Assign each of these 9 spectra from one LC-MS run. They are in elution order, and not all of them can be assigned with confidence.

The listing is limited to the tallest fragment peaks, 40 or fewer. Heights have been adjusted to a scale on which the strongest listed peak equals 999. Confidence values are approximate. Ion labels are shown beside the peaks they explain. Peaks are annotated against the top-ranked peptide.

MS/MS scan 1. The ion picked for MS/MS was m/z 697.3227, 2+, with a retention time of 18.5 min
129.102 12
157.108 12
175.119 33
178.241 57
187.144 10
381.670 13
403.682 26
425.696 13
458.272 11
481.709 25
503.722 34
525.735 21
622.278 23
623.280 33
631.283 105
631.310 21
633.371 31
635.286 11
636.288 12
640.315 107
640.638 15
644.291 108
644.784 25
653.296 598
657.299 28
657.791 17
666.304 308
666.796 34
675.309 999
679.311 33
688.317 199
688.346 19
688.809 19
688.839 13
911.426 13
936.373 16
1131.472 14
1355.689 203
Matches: unassigned
Precursor neutral mass: 1392.631 Da

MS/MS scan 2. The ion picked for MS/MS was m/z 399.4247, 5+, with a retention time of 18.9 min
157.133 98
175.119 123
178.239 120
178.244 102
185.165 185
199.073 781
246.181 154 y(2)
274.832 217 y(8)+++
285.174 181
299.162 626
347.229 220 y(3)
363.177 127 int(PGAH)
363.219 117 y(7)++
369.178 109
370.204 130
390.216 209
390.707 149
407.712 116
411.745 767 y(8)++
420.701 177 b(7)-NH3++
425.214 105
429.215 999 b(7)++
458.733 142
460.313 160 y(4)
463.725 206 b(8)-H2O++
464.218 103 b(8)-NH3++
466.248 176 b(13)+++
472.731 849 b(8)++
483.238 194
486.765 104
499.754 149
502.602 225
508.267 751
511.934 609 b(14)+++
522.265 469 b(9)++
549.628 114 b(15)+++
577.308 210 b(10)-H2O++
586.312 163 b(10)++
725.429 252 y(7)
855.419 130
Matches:
1) (carb)-RAVSREDSVKPGAHLTVK | 70%
2) another sequence or form | 30%
Precursor neutral mass: 1992.087 Da

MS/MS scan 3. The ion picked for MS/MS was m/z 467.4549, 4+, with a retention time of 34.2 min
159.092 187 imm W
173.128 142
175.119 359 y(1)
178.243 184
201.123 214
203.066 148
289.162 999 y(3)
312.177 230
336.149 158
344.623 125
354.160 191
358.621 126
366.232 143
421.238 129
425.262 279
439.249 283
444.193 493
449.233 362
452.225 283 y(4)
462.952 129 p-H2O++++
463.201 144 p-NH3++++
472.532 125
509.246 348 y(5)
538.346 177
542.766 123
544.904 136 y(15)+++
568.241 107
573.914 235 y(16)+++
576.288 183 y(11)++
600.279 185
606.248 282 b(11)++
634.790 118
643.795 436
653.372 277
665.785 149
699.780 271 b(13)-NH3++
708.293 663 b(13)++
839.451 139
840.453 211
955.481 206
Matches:
1) FSWGAEGQRPGFGYGGR with a calcium ion in place of two protons (+37.947 Da); the site is not settled | 90%
Precursor neutral mass: 1865.790 Da

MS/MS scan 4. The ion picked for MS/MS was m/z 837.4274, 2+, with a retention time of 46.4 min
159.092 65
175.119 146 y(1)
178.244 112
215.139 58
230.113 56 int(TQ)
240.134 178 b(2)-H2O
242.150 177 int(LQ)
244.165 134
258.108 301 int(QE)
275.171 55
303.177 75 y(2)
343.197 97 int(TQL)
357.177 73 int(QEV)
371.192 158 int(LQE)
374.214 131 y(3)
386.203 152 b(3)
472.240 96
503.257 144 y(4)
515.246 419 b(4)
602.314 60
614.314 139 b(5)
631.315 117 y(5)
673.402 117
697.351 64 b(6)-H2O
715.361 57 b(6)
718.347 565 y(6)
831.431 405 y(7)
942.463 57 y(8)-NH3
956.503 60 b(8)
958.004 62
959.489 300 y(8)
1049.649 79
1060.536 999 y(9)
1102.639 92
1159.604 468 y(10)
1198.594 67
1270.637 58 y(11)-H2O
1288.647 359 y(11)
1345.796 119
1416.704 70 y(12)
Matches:
1) (carb)-TLQEVTQLSQEAQR | 90%
Monoisotopic mass: 1672.8380 Da; Precursor mass error: +1.3 ppm; Precursor neutral mass: 1672.840 Da; Stretches of unproven order: T1-L2

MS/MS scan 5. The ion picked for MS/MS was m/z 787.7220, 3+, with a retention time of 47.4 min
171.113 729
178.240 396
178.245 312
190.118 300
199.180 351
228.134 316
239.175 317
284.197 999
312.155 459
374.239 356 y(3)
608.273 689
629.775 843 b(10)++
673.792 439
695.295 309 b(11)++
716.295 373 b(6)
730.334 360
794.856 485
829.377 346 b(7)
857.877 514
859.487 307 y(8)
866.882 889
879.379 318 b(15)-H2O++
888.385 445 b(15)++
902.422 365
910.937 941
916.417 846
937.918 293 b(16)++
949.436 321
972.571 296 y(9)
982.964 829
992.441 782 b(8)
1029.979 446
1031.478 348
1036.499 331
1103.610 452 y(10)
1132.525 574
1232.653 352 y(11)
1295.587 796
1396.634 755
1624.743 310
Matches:
1) (carb)-TREGNDLYHEMIESGVINLK | 55%
2) another sequence or form | 45%
Precursor neutral mass: 2360.144 Da

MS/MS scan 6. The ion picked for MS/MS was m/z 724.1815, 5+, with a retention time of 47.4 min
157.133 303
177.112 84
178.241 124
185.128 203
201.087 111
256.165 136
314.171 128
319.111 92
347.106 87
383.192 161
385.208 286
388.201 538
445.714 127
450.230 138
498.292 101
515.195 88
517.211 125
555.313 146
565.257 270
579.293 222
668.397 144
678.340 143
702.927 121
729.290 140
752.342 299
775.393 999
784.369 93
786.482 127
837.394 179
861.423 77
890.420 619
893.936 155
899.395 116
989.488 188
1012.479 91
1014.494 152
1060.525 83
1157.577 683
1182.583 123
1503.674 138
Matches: unassigned
Precursor neutral mass: 3615.871 Da

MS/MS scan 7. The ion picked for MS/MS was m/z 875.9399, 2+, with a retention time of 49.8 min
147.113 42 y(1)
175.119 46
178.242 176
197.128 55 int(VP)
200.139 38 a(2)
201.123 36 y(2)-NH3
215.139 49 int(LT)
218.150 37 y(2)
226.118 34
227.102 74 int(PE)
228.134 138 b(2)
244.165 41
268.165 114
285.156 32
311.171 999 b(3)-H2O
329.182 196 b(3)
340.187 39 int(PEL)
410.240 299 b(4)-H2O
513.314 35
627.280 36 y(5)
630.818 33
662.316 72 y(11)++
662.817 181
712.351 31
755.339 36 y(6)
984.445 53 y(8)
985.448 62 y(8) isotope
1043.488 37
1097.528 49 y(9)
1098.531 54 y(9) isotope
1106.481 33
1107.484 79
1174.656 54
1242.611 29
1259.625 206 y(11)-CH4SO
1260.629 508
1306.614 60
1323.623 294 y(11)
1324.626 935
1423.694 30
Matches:
1) (carb)-ALTVPELTQQM(ox)FDAK | 85%
2) another sequence or form | 15%
Monoisotopic mass: 1749.8607 Da; Precursor mass error: +2.6 ppm; Precursor neutral mass: 1749.865 Da; Stretches of unproven order: A1-L2, P5-E6, T8-Q9, M11-D13

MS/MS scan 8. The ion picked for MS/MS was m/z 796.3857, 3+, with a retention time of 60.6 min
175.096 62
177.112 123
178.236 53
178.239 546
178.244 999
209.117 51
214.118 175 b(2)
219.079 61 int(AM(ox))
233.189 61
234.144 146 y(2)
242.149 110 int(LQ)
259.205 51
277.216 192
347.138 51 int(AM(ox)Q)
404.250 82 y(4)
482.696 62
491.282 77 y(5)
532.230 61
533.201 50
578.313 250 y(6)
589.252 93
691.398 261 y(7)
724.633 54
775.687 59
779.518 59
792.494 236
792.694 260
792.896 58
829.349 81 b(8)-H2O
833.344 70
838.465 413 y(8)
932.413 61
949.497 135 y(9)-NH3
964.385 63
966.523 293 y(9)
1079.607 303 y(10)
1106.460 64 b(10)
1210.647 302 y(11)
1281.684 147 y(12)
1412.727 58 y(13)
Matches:
1) (carb)-VAM(ox)QDATAQMAMLQFISSGLSK | 75%
2) another sequence or form | 25%
Precursor neutral mass: 2386.135 Da

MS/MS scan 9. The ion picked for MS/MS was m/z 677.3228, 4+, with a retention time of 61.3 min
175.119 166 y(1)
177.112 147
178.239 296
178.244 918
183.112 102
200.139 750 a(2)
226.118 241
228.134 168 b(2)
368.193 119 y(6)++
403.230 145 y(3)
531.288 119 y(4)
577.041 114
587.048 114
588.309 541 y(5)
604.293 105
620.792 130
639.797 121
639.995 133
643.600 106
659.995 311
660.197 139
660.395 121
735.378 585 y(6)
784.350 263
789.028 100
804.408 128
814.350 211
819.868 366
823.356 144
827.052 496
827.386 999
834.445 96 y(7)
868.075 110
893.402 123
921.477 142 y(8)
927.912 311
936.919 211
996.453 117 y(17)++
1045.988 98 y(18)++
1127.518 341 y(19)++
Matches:
1) NLPQYVSNELLEEAFSVFGQVER with a calcium ion in place of two protons (+37.947 Da) (unlocalised) | 90%
Precursor neutral mass: 2705.262 Da

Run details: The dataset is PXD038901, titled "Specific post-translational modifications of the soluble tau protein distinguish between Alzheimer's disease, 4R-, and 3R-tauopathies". The analysed material came from Homo sapiens. Recorded for this sample: material: post mortem brain cortex. Protein cleavage by trypsin. Setup: Orbitrap Fusion Lumos, HCD.